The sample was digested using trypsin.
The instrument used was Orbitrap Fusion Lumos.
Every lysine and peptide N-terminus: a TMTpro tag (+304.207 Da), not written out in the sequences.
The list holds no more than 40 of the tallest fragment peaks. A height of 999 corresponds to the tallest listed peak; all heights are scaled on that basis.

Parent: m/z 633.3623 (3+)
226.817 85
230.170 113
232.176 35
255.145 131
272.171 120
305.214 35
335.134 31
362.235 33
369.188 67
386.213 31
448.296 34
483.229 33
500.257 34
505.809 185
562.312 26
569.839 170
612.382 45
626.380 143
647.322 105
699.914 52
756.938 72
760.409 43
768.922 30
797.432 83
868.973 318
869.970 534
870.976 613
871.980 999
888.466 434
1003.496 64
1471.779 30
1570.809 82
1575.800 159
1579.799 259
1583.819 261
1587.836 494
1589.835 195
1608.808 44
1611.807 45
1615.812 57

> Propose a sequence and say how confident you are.
GTKDQIFNNPR
P(correct): 99%

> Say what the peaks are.
255.145 → y2-NH3
272.171 → y2
305.214 → cleaved tag
362.235 → b1
369.188 → y3-NH3
386.213 → y3
448.296 → b3^2
483.229 → y4-NH3
500.257 → y4
505.809 → b4^2
569.839 → b5^2
626.380 → b6^2
647.322 → y5
699.914 → b7^2
756.938 → b8^2
760.409 → y6
768.922 → y10^2
888.466 → y7
1003.496 → y8

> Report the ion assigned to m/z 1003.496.
For m/z 1003.496, the assignment is y8: the last 8 residues (DQIFNNPR), charge 1+.

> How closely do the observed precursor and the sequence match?
Calculation gives m/z 633.3628, hence an error of -0.9 ppm.